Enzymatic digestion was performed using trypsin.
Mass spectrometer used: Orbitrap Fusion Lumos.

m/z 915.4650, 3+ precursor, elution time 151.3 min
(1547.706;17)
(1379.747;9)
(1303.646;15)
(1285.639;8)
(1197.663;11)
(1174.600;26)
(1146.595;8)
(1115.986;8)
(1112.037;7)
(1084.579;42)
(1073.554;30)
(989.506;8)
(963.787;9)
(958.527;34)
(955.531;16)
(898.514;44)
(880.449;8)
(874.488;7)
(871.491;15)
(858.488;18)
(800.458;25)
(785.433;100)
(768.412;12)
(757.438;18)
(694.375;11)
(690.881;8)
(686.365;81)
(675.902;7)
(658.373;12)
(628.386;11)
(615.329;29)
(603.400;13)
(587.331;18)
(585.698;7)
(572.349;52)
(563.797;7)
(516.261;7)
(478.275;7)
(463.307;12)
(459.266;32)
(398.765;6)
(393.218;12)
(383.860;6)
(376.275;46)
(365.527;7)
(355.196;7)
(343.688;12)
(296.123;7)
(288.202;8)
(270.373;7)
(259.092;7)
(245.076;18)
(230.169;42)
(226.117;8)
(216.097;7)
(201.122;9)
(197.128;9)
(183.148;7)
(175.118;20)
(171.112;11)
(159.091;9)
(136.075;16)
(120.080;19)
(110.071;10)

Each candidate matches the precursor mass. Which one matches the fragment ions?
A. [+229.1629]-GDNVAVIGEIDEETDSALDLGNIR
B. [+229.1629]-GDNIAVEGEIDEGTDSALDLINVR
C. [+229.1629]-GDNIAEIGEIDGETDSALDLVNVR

Pick A, [+229.1629]-GDNVAVIGEIDEETDSALDLGNIR. Matching b and y ions: 19 for A, 3 for B and 2 for C.

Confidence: high, 99%
Annotated peaks:
internal VA 171.112
y1 175.118
cleaved tag 230.169
internal DE 245.076
internal EE 259.092
y2 288.202
y4 459.266
b3 516.261
y5 572.349
a4 587.331
b4 615.329
a5 658.373
b5 686.365
a6 757.438
b6-17 768.412
b6 785.433
y7 800.458
y8 871.491
b7 898.514
b8 955.531
y9 958.527
y10 1073.554
b9 1084.579
y11 1174.600
b10 1197.663
y12-18 1285.639
y12 1303.646
y14 1547.706